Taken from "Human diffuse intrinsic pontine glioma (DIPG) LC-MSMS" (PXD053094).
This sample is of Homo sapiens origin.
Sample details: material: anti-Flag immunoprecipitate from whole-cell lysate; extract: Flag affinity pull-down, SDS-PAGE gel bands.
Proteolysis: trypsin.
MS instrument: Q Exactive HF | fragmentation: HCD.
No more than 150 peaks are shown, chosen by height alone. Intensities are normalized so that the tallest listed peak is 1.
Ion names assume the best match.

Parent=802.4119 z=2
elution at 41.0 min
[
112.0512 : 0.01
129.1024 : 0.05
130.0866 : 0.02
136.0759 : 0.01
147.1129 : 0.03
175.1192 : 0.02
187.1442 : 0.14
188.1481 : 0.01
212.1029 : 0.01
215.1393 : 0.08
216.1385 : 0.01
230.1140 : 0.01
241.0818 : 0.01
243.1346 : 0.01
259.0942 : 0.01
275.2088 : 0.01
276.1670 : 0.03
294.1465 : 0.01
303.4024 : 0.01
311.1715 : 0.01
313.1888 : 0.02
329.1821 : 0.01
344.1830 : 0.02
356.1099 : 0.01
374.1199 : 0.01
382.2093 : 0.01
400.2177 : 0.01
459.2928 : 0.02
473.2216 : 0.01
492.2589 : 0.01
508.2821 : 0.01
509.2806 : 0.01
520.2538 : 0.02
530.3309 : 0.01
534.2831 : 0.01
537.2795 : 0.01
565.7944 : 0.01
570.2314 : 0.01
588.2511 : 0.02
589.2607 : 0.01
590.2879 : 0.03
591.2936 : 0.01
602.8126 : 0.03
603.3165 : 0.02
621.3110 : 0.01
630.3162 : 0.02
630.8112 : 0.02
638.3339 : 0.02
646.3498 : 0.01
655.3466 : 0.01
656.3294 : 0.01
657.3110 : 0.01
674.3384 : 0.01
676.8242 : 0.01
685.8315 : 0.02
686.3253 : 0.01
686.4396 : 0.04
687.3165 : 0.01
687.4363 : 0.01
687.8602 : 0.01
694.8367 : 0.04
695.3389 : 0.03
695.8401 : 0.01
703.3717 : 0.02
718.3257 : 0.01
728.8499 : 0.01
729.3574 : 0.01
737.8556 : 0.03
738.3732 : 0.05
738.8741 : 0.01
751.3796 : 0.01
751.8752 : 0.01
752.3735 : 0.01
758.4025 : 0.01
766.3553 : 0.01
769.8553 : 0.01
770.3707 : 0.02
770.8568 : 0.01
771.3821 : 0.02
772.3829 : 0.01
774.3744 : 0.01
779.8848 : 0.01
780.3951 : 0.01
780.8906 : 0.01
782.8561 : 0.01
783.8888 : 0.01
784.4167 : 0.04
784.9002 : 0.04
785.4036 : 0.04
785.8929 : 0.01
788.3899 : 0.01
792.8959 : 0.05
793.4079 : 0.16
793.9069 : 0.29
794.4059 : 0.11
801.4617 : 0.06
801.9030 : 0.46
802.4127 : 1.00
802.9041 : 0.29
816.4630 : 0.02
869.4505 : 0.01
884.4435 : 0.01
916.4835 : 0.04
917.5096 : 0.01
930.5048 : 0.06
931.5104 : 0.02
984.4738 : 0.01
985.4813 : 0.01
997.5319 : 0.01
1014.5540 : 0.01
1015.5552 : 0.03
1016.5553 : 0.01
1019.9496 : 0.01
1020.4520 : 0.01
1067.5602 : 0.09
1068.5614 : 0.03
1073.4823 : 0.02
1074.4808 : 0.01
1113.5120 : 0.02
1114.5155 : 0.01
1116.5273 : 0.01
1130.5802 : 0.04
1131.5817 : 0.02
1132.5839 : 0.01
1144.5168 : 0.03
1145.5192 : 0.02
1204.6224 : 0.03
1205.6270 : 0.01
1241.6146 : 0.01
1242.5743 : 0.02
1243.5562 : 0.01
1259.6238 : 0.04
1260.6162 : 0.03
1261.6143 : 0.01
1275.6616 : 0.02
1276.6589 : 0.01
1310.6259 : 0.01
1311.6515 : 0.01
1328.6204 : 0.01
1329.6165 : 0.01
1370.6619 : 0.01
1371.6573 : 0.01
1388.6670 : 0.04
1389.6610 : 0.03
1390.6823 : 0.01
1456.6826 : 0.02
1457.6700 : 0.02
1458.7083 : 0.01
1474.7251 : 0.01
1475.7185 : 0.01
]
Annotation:
175.1192 y1+
276.1670 y2+
590.2879 y5+
703.3717 y6+
816.4630 y7+
930.5048 y8+
1067.5602 y9+
534.2831 y9++
1204.6224 y10+
602.8126 y10++
1275.6616 y11+
638.3339 y11++
687.8602 y12++
230.1140 b2+
329.1821 b3+
400.2177 b4+
537.2795 b5+
674.3384 b6+
788.3899 b7+
1014.5540 b9+
212.1029 b2-H2O+
311.1715 b3-H2O+
382.2093 b4-H2O+
520.2538 b5-NH3+
656.3294 b6-H2O+
657.3110 b6-NH3+
770.3707 b7-H2O+
884.4435 b8-NH3+
997.5319 b9-NH3+
1311.6515 b12-NH3+
509.2806 a5+
793.4079 p-H2O++
793.9069 p-NH3++
591.2936 y5+ 13C
603.3165 y10++ 13C
794.4059 p-NH3++ 13C
931.5104 y8+ 13C
1068.5614 y9+ 13C
1205.6270 y10+ 13C
1276.6589 y11+ 13C
Match: QTVAHHNLLGQETR (probable)
Modifications: none | Molecular formula: C67H110N24O22 | Calculated monoisotopic mass: 1602.8227 Da | Backbone bonds with an ion: 10 of 13 | Protein: Cytoplasmic dynein 2 intermediate chain 1 (DYNC2I1, Q8WVS4) | Location: 136-149 | Residues the ladder does not order: Q1-T2, G10-E12
Further peaks fit a co-eluting peptide: TLEEDVDDRAPSKK, charge 2, m/z 801.90; its peaks: y1+ 147.1129, b2+ 215.1393, y2+ 275.2088, b3+ 344.1830, y4+ 459.2928, b4+ 473.2216, y5+ 530.3309, b5+ 588.2511, b6+ 687.3165, y7+ 801.4617, y8+ 916.4835, y9+ 1015.5552, b9+ 1073.4823, y10+ 1130.5802, b10+ 1144.5168, y11+ 1259.6238, y12+ 1388.6670